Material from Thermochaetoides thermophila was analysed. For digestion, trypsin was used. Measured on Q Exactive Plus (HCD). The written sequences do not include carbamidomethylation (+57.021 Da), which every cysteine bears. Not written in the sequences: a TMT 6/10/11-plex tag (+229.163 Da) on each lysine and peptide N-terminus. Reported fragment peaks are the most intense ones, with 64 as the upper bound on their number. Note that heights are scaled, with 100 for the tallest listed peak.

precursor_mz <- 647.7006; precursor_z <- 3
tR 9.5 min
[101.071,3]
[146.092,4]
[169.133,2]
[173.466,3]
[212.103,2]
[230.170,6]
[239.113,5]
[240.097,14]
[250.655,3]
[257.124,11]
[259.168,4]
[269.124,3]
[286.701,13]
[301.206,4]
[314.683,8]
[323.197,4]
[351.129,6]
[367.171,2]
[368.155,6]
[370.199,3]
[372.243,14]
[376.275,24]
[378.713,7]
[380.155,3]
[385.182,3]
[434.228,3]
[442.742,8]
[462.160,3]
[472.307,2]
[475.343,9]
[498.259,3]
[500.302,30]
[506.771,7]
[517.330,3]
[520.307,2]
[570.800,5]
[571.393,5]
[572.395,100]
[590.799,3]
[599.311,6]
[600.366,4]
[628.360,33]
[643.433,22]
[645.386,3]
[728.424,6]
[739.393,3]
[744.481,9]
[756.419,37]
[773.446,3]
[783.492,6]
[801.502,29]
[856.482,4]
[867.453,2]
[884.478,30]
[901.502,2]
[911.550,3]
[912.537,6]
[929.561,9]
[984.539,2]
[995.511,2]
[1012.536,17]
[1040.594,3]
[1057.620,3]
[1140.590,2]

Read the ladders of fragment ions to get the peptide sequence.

The neutral mass calculated from the precursor m/z 647.7006 and charge 3+ is 1940.080 Da.

Here is the y series, read from the C-terminus and starting from water plus a proton (19.018):
y1 376.275: +357.257 = K(+229.16)
y2 475.343: +99.068 = V
y3 572.395: +97.052 = P
y4 643.433: +71.038 = A
y5 744.481: +101.048 = T
y6 801.502: +57.021 = G
y7 929.561: +128.059 = Q
y8 1057.620: +128.059 = Q
Spacing between the final y ion and MH+: 883.47 = a stretch that the mass alone does not identify

b series, read from the N-terminus, starting from a proton (1.007):
b1 301.206: +300.199 = A with the terminal +229.16
b2 372.243: +71.037 = A
b3 500.302: +128.059 = Q
b4 628.360: +128.058 = Q
b5 756.419: +128.059 = Q
b6 884.478: +128.059 = Q
b7 1012.536: +128.058 = Q
b8 1140.590: +128.054 = Q

Result: AAQQQQQQGTAPVK, 1940.085 Da (calculated).

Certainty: 0.99
Peak labels:
* 101.071 = imm. Q
* 230.170 = cleaved tag
* 257.124 = QQ internal
* 286.701 = y3++
* 301.206 = b1+
* 372.243 = b2+
* 376.275 = y1+
* 385.182 = QQQ internal
* 472.307 = a3+
* 475.343 = y2+
* 500.302 = b3+
* 520.307 = y8-H2O++
* 572.395 = y3+
* 600.366 = a4+
* 628.360 = b4+
* 643.433 = y4+
* 728.424 = a5+
* 739.393 = b5-NH3+
* 744.481 = y5+
* 756.419 = b5+
* 783.492 = y6-H2O+
* 801.502 = y6+
* 856.482 = a6+
* 867.453 = b6-NH3+
* 884.478 = b6+
* 911.550 = y7-H2O+
* 912.537 = y7-NH3+
* 929.561 = y7+
* 984.539 = a7+
* 995.511 = b7-NH3+
* 1012.536 = b7+
* 1040.594 = y8-NH3+
* 1057.620 = y8+
* 1140.590 = b8+